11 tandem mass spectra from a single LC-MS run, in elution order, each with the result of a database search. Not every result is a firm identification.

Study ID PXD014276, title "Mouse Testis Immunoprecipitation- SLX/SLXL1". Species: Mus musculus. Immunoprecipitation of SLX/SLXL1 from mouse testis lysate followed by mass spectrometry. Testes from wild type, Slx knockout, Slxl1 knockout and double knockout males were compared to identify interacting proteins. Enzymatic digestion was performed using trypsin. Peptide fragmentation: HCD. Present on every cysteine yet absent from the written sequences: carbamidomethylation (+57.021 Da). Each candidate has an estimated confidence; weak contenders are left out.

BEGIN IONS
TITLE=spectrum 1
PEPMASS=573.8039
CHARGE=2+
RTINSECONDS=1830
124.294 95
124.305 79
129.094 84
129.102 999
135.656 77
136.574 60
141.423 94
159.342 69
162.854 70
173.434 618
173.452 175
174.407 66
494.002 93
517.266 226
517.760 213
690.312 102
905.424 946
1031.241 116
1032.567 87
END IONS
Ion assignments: -
Top hit: unidentified
Precursor neutral mass: 1145.593 Da

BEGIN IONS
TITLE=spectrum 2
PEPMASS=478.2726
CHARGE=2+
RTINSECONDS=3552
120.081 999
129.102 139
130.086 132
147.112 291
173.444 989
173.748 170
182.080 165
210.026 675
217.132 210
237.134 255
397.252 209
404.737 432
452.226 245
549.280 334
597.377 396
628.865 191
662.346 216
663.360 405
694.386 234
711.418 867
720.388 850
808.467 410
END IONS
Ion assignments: 147.112 (y1+); 397.252 (y3+); 597.377 (y5+); 711.418 (y6+); 808.467 (y7+); 404.737 (y7++); 129.102 (y1-H2O+); 130.086 (y1-NH3+); 694.386 (y6-NH3+); 217.132 (a2+); 452.226 (internal NSLH); 549.280 (internal PNSLH); 120.081 (immonium F)
Top hit: FPNSLHLK - 0.95
Intensity explained: 56%
Protein match: Leucine-rich repeat-containing protein 49 (Lrrc49, Q91YK0)
Precursor neutral mass: 954.531 Da

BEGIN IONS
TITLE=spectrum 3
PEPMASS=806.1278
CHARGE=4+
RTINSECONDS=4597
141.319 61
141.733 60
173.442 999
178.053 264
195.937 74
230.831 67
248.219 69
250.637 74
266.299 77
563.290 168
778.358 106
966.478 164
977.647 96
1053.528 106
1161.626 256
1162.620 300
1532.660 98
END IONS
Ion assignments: -
Top hit: unknown
Precursor neutral mass: 3220.482 Da

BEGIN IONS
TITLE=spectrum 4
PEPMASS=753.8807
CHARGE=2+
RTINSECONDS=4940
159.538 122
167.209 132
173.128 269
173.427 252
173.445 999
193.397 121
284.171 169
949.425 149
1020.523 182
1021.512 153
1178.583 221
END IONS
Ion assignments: 284.171 (y2+); 1020.523 (y9+)
Top hit: NRDTRHSTSPAHK - 0.60
Precursor neutral mass: 1505.747 Da

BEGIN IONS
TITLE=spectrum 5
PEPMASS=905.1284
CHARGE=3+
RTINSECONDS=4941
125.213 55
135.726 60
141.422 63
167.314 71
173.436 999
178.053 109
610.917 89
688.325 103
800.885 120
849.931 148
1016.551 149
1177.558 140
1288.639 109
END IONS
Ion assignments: 1177.558 (y11+); 800.885 (y15++); 1016.551 (b9+)
Top hit: KPSDLQFVTPPPQTPSQSSTVDQTK - 0.60
Precursor neutral mass: 2712.363 Da

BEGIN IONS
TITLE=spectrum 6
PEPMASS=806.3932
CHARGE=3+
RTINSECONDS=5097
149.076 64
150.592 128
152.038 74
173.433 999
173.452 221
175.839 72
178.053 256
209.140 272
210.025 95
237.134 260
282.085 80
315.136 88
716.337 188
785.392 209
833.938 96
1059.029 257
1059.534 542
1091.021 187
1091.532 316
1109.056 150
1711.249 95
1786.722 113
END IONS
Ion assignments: -
Top hit: no peptide assigned
Precursor neutral mass: 2416.158 Da

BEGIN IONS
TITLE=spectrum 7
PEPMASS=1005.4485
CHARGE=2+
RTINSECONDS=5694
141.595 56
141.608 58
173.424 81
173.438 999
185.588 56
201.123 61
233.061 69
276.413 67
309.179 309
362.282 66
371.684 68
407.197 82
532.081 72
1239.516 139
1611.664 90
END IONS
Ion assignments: 407.197 (y3+); 1239.516 (y10+); 1611.664 (y14+); 201.123 (a2+)
Top hit: EVGLDGSLTDTQEEEMEK - 0.60
Precursor neutral mass: 2008.882 Da

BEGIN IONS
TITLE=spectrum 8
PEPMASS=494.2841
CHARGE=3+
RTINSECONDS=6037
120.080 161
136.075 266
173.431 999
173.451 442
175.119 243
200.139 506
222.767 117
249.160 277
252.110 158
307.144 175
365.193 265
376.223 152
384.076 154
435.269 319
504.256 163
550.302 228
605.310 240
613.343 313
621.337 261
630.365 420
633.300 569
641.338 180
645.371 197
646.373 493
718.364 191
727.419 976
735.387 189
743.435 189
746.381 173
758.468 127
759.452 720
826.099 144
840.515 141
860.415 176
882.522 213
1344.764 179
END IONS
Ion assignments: 307.144 (y2+); 630.365 (y5+); 727.419 (y6+); 840.515 (y7+); 641.338 (b5+); 613.343 (y5-NH3+); 249.160 (a2+); 365.193 (internal INH); 136.075 (immonium Y)
Top hit: LYINHIPPLLCK - 0.75
Precursor neutral mass: 1479.830 Da
Probably co-isolated: ARFEELNADLFR (3+), giving 175.119 (y1+); 435.269 (y3+); 504.256 (b4+); 550.302 (y4+); 621.337 (y5+); 633.300 (b5+); 746.381 (b6+)

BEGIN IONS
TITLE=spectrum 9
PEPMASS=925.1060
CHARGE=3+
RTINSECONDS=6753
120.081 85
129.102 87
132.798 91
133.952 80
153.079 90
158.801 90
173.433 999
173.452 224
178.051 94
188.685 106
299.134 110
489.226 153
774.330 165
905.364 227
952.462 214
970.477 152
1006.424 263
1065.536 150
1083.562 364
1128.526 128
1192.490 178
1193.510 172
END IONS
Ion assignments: 489.226 (y4+); 774.330 (y7+); 1006.424 (y9+); 970.477 (b9+); 1083.562 (b10+); 952.462 (b9-H2O+); 299.134 (internal PNS); 120.081 (immonium F)
Top hit: HQAIFGSQTLPNSSLWTMNNGPGCR - 0.90
Intensity explained: 36%
Protein match: Tubulin polyglutamylase TTLL5 (Ttll5, Q8CHB8)
Precursor neutral mass: 2772.296 Da

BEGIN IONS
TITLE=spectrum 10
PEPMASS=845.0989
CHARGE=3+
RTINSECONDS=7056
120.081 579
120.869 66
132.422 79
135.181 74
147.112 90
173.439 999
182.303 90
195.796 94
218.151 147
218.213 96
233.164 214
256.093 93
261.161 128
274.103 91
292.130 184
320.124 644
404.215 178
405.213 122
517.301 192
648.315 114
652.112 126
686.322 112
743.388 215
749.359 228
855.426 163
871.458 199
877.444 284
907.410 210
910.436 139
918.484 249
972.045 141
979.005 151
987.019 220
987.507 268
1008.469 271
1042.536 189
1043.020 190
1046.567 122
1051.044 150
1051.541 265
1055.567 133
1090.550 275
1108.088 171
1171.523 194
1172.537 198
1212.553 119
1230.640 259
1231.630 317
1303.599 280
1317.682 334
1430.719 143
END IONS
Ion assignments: -
Top hit: no confident match
Precursor neutral mass: 2532.275 Da

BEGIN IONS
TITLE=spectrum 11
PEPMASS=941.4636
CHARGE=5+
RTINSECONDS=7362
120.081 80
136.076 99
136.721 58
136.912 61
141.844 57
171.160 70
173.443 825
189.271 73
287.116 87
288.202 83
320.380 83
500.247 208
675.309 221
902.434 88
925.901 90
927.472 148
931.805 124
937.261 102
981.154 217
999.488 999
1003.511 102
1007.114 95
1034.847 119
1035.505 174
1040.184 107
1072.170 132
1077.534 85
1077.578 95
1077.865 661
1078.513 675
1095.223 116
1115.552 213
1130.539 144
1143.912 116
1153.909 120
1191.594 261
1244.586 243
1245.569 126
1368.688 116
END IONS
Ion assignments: -
Top hit: unidentified
Precursor neutral mass: 4702.282 Da